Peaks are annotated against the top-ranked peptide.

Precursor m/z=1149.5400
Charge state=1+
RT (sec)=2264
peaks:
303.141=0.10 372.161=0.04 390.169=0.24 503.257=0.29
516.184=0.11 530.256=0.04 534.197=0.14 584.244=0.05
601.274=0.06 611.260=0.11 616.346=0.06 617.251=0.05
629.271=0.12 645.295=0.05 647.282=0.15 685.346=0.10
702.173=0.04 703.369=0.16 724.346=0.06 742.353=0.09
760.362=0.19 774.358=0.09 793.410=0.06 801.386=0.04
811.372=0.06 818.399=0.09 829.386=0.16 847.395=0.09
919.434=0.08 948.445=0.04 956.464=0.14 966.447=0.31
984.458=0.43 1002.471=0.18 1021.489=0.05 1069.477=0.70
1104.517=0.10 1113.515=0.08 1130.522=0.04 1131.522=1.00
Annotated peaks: y_2 (303.141) | y_3 (390.169) | y_4 (503.257) | y_5 (616.346) | y_6 (703.369) | y_7 (818.399) | y_8 (919.434) | b_5 (534.197) | b_6 (647.282) | b_7 (760.362) | b_8 (847.395) | b_9 (984.458) | y_3-H2O (372.161) | y_9-H2O (1002.471) | b_5-H2O (516.184) | b_6-H2O (629.271) | b_7-H2O (742.353) | b_8-H2O (829.386) | b_9-H2O (966.447) | a_9 (956.464) | precursor-H2O (1131.522)
Best match: ETTDSILSHF (0.99)
Mods: none | Formula: C50H76N12O19 | Monoisotopic mass: 1148.5350 Da | Mass error: -2.0 ppm | Bond coverage: 8 of 9 | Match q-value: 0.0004 | Taxon: Homo sapiens

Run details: Species: Homo sapiens. Experimental condition: material: pleural effusion cells; clinical group: epithelioid malignant pleural mesothelioma; extract: HLA class I peptides (W6/32 immunoprecipitation). The peptides were not produced by a protease digestion step. Source instrument: Bruker Daltonics timsTOF series.